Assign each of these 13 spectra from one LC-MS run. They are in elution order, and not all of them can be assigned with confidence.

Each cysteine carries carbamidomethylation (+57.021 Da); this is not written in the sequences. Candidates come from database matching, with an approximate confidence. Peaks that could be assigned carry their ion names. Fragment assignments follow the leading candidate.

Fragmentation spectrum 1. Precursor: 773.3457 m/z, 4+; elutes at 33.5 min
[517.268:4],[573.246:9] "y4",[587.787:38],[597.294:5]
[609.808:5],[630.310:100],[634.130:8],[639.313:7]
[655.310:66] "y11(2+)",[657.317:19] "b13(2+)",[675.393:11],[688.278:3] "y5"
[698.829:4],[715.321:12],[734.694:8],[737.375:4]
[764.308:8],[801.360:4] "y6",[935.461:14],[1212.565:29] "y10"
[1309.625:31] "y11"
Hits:
1. STLESEKPGSPEAAETS(+79.97)PPSNIIDHCEK: 35%
2. STLESEKPGS(+79.97)PEAAETSPPSNIIDHCEK: 15%
3. STLESEKPGSPEAAET(+79.97)SPPSNIIDHCEK: 5%
4. anything else: 45%
The site of the modification is ambiguous.
Measured neutral mass: 3089.354 Da

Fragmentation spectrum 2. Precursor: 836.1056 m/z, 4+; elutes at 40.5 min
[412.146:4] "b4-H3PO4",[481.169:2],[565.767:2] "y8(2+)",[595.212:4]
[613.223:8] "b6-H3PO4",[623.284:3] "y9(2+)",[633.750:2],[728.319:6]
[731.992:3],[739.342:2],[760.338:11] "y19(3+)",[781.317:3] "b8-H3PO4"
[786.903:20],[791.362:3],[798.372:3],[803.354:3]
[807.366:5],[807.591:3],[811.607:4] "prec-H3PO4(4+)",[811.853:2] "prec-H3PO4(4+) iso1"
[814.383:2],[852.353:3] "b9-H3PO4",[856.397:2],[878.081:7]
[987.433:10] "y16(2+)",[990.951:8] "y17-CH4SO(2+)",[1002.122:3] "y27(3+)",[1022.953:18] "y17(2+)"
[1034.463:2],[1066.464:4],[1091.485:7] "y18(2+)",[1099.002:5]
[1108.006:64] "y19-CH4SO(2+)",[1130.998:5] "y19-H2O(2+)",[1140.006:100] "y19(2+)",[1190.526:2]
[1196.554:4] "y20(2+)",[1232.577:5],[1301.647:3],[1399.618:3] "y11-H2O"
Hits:
1. (+42.01)-S(+79.97)QGDSNPAAIPHAAEDIQGDDRWM(+15.99)SQHNR: 70%
2. (+42.01)-SQGDS(+79.97)NPAAIPHAAEDIQGDDRWM(+15.99)SQHNR: 15%
The site of the modification is ambiguous.
Source protein: Platelet-activating factor acetylhydrolase IB subunit alpha2 (PAFAH1B2, P68402)
Measured neutral mass: 3340.393 Da

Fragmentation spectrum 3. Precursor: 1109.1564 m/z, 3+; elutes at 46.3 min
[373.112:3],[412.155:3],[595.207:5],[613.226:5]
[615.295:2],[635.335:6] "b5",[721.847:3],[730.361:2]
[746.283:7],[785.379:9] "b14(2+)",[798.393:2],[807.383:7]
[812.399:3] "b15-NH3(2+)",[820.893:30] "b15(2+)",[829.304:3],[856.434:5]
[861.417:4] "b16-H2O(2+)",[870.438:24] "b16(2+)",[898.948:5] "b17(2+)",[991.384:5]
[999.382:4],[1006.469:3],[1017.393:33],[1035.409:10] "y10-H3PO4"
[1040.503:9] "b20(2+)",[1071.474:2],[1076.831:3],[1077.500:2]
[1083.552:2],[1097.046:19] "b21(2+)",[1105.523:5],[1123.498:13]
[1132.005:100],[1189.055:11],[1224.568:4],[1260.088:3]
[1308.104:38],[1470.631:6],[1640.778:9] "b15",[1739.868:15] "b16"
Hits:
1. KYTELPHGAISEDQAVGPADIPCDSTGQTST(+79.97): 35%
2. KYTELPHGAISEDQAVGPADIPCDS(+79.97)TGQTST: 5%
3. KYTELPHGAISEDQAVGPADIPCDSTGQTS(+79.97)T: 5%
4. anything else: 55%
The site of the modification is ambiguous.
Measured neutral mass: 3324.447 Da

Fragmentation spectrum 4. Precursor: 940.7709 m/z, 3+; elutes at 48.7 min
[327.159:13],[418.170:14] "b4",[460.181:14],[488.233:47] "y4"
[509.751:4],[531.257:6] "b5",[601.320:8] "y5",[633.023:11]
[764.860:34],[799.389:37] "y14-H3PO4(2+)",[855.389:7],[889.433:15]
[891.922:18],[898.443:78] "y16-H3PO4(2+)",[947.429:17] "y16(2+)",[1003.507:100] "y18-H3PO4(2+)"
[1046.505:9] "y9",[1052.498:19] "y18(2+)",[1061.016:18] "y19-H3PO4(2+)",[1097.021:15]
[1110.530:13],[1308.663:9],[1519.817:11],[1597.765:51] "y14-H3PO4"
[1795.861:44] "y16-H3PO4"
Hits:
1. SAVCIADPLPTPS(+79.97)QEKSQTELPDEK: 50%
2. SAVCIADPLPTPSQEKS(+79.97)QTELPDEK: 20%
3. SAVCIADPLPTPSQEKSQT(+79.97)ELPDEK: 15%
The site of the modification is ambiguous.
Source protein: Ribonucleases P/MRP protein subunit POP1 (POP1, Q99575)
Measured neutral mass: 2819.291 Da

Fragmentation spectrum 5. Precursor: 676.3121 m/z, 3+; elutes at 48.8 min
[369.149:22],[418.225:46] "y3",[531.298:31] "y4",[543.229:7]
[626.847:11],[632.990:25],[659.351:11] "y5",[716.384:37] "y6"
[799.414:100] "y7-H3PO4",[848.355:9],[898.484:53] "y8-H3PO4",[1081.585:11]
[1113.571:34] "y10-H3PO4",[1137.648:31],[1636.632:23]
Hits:
1. EEQSQITSQVT(+79.97)GQIGWR: 90%
Source protein: AP-2 complex subunit mu (AP2M1, Q96CW1)
Measured neutral mass: 2025.914 Da

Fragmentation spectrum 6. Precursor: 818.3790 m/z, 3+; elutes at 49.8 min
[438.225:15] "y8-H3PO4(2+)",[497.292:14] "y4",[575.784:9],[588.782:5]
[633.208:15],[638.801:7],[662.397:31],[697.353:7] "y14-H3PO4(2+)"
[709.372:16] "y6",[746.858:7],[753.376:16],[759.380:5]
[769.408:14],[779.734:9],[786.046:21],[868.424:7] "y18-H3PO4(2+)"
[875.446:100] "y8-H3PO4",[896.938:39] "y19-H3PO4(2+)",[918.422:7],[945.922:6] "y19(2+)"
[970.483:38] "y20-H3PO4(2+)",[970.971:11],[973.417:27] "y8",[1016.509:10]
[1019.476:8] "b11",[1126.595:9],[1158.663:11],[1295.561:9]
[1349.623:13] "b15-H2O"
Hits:
1. QSSIFGGADVGFSGGIPS(+79.97)PDKGHR: 90%
Source protein: UV radiation resistance-associated gene protein (UVRAG, Q9P2Y5)
Measured neutral mass: 2452.115 Da

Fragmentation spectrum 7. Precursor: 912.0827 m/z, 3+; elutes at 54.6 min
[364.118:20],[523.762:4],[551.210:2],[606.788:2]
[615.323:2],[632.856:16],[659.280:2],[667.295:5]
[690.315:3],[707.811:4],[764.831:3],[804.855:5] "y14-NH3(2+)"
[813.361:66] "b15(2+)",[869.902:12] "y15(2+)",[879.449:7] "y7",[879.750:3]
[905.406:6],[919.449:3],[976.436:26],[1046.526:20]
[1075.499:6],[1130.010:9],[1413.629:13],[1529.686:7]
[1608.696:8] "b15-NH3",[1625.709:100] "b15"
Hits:
1. GKDSYETSQLDDQSAETHSHKQSR: 60%
2. anything else: 40%
Measured neutral mass: 2733.226 Da

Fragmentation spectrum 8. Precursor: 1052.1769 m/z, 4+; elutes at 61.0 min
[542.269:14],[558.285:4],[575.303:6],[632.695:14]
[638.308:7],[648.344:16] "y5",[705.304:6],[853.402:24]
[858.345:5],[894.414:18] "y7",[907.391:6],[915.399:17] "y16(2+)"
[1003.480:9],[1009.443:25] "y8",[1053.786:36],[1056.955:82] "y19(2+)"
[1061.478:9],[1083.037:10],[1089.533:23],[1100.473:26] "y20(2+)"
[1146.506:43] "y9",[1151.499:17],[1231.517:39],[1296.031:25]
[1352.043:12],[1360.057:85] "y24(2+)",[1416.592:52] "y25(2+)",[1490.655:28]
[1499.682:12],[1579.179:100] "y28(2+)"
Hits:
1. SQS(+79.97)AS(+79.97)VESIPEVLEECTSPADHSDSASVHDMDYVNPR: 20%
2. SQS(+79.97)ASVES(+79.97)IPEVLEECTSPADHSDSASVHDMDYVNPR: 15%
3. SQSAS(+79.97)VES(+79.97)IPEVLEECTSPADHSDSASVHDMDYVNPR: 15%
4. S(+79.97)QSAS(+79.97)VESIPEVLEECTSPADHSDSASVHDMDYVNPR: 15%
5. anything else: 35%
The site of the modification is ambiguous.
Measured neutral mass: 4204.678 Da

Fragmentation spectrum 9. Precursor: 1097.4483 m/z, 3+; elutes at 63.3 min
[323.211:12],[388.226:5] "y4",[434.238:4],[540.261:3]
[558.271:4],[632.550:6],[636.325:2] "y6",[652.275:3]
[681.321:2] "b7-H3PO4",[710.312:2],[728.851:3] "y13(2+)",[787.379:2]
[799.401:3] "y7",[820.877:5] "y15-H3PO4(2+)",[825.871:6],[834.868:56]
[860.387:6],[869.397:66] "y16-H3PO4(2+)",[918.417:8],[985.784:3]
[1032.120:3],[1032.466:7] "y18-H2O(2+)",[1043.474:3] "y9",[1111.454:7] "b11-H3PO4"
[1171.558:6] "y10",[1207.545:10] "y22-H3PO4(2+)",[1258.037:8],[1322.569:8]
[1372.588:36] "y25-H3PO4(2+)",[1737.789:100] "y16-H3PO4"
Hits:
1. AS(+79.97)PITNDGEDEFVPS(+79.97)DGLDKDEYTFSPGK: 80%
2. ASPIT(+79.97)NDGEDEFVPS(+79.97)DGLDKDEYTFSPGK: 5%
The site of the modification is ambiguous.
Source protein: DNA topoisomerase 2-beta (TOP2B, Q02880)
Measured neutral mass: 3289.323 Da

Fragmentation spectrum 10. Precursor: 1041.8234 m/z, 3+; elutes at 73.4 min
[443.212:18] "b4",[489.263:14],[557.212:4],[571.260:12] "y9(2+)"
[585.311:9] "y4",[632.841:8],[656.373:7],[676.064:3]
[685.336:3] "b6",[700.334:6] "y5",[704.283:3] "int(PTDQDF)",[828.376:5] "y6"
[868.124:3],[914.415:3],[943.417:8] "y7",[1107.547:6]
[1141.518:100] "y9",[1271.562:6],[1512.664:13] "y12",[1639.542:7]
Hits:
1. DVLDIEQFS(+79.97)TVKGVELEPTDQDFYQK: 55%
2. DVLDIEQFST(+79.97)VKGVELEPTDQDFYQK: 35%
The site of the modification is ambiguous.
Source protein: G protein-coupled receptor kinase 6 (GRK6, P43250)
Measured neutral mass: 3122.448 Da

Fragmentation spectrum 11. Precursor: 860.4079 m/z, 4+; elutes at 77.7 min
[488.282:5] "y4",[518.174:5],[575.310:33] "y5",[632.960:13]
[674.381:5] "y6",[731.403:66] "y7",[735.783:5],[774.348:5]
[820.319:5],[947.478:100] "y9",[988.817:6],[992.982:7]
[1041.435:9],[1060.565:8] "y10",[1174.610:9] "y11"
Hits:
1. S(+79.97)LEQYDQVLDGAHGASLTDLANLSEGVSLAER: 20%
2. SLEQYDQVLDGAHGAS(+79.97)LTDLANLSEGVSLAER: 15%
3. SLEQYDQVLDGAHGASLT(+79.97)DLANLSEGVSLAER: 10%
4. SLEQY(+79.97)DQVLDGAHGASLTDLANLSEGVSLAER: 10%
5. anything else: 45%
The site of the modification is ambiguous.
Measured neutral mass: 3437.602 Da

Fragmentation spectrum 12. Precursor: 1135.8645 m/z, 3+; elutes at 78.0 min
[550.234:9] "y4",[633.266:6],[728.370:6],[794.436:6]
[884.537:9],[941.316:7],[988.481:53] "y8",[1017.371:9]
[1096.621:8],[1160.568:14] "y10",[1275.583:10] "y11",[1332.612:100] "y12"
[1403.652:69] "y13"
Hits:
1. LTPRPSPS(+79.97)PMIESTPMSIAGDATPLLDEMDR: 15%
2. LTPRPS(+79.97)PSPMIESTPMSIAGDATPLLDEMDR: 15%
3. LTPRPSPSPMIEST(+79.97)PMSIAGDATPLLDEMDR: 10%
4. LT(+79.97)PRPSPSPMIESTPMSIAGDATPLLDEMDR: 10%
5. anything else: 50%
The site of the modification is ambiguous.
Measured neutral mass: 3404.572 Da

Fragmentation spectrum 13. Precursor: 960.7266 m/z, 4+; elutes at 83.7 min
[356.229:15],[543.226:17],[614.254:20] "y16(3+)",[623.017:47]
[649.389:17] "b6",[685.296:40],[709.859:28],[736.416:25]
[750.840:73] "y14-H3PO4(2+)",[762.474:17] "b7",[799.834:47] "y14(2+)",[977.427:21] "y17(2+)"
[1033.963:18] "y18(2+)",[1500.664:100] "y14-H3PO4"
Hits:
1. LLEPPVLTLDPNDENLILEIPDEKEEATSNS(+79.97)PSK: 40%
2. LLEPPVLTLDPNDENLILEIPDEKEEATSNSPS(+79.97)K: 5%
3. LLEPPVLTLDPNDENLILEIPDEKEEATS(+79.97)NSPSK: 5%
4. anything else: 50%
The site of the modification is ambiguous.
Measured neutral mass: 3838.877 Da

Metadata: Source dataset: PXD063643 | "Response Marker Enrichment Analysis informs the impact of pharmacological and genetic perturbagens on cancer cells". Source organism: Homo sapiens. The enzyme used for digestion was trypsin. Acquisition was done on Q Exactive.